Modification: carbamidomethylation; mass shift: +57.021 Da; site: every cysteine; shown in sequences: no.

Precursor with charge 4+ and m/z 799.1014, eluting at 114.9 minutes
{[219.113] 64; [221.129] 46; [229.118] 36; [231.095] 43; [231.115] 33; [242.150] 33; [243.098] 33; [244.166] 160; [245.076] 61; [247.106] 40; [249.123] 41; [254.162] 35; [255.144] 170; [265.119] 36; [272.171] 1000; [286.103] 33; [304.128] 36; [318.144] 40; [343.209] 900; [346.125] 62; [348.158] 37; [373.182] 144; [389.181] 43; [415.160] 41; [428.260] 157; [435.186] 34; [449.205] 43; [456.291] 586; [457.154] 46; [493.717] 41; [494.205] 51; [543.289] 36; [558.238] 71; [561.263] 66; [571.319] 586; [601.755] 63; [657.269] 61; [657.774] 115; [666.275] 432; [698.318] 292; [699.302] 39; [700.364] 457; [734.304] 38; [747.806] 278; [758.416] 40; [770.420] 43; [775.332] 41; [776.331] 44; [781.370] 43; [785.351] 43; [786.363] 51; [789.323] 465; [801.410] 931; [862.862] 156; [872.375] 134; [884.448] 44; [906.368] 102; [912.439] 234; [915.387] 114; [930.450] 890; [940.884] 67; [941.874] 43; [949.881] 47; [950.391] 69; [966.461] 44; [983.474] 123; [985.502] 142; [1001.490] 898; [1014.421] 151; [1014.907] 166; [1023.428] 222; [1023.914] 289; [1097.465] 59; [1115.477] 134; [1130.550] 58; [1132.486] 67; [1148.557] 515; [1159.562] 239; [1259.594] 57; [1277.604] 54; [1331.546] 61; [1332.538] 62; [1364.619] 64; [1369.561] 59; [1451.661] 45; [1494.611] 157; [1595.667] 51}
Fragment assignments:
* 219.113 = internal-FA
* 221.129 = internal-TF-CO
* 229.118 = internal-DI
* 231.095 = internal-ET
* 231.115 = internal-TF-H2O
* 245.076 = internal-ED
* 247.106 = internal-YT-H2O
* 249.123 = internal-TF
* 254.162 = y2-H2O
* 255.144 = y2-NH3
* 265.119 = internal-YT
* 272.171 = y2
* 343.209 = y3
* 346.125 = internal-ESE
* 348.158 = internal-EFA
* 373.182 = b3
* 435.186 = internal-SEFA
* 449.205 = internal-FAET
* 456.291 = y4
* 493.717 = b9(2+)
* 558.238 = b10(2+)
* 561.263 = b5
* 571.319 = y5
* 601.755 = b11(2+)
* 657.269 = b12-H2O(2+)
* 666.275 = b12(2+)
* 698.318 = b6
* 700.364 = y6
* 747.806 = b13(2+)
* 785.351 = b7
* 789.323 = b14-H2O(2+)
* 801.410 = y7
* 862.862 = b15-H2O(2+)
* 872.375 = b8
* 906.368 = b16-H2O(2+)
* 912.439 = y8-H2O
* 915.387 = b16(2+)
* 930.450 = y8
* 949.881 = b17-H2O(2+)
* 950.391 = b17-NH3(2+)
* 983.474 = y9-H2O
* 1001.490 = y9
* 1014.421 = b18-H2O(2+)
* 1014.907 = b18-NH3(2+)
* 1023.428 = b18(2+)
* 1097.465 = b10-H2O
* 1115.477 = b10
* 1130.550 = y10-H2O
* 1132.486 = b20(2+)
* 1148.557 = y10
* 1259.594 = y11-H2O
* 1277.604 = y11
* 1331.546 = b12
* 1332.538 = b12 M+1
* 1364.619 = y12
* 1369.561 = b24(2+)
* 1451.661 = y13
* 1494.611 = b13
* 1595.667 = b14
Match: RTDSTHSSNESEYTFSSEFAETEDIAPR (99%)
Mods: none
Elemental formula: C133H197N37O55
Monoisotopic mass: 3192.3756 Da
Error: +0.3 ppm
Backbone bonds with an ion: 23 of 27
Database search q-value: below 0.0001
Protein match: Unconventional myosin-Va (Myo5a, Q99104)
Residues: 1112-1139
Order not shown by the fragments: R1-D3, S4-T5, P27-R28

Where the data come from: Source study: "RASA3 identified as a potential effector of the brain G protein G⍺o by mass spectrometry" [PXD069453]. The sample was obtained from Mus musculus. Conditions of this sample: material: whole brain lysate immunoprecipitate; treatment: anti-Gαo IP, GDP; dose: 100 µM nucleotide; extract: gel plug in-gel tryptic digest. Digestion enzyme: trypsin. Acquisition instrument: Q Exactive Plus.